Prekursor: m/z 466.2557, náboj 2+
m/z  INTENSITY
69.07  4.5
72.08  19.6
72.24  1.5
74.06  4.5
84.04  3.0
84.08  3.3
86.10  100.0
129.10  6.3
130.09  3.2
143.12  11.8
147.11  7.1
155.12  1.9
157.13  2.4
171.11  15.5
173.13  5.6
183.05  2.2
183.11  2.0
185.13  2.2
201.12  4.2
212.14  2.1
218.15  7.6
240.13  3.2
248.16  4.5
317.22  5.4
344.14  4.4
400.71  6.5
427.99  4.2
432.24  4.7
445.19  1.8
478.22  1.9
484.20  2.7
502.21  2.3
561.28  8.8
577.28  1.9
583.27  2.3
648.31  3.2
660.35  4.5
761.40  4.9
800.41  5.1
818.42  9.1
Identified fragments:
immonium V: 72.08
immonium T: 74.06
immonium K-NH3: 84.08
immonium L/I: 86.10
y1-H2O: 129.10
y1-NH3: 130.09
a2: 143.12
y1: 147.11
internal AL-CO: 157.13
b2: 171.11
internal AL: 185.13
y2: 248.16
y5: 577.28
y6: 648.31
y7: 761.40
Proposed peptides:
- VALAVDDTK (95%)
PTMs: none
Precursor mass error: -5.8 ppm
Source protein: Putative Universal stress protein (NITMOv2_3861, A0A0K2GH07)
Protein positions: 158-166
Species: Nitrospira moscoviensis
Residues the ladder does not order: V1-A2, V5-D7
Looks chimeric with: IGTVEDVAK, 2+, precursor 466.26. Ions: y2 218.15, y3 317.22, y4 432.24, y5 561.28, y6 660.35, y8 818.42

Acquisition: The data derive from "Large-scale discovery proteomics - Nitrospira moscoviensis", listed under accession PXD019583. Sample organism: Nitrospira moscoviensis. Sample details: run type: fraction series; strain: M-1; genome: NZ_CP011801.1; material: cells; medium: NOB mineral salts medium with nitrite; setting: membrane bioreactor, steady state; extract: soluble protein fraction, high pH reversed-phase fractionated; fraction: high pH fraction 1. Proteolytic enzyme: trypsin. Data acquired on Q Exactive.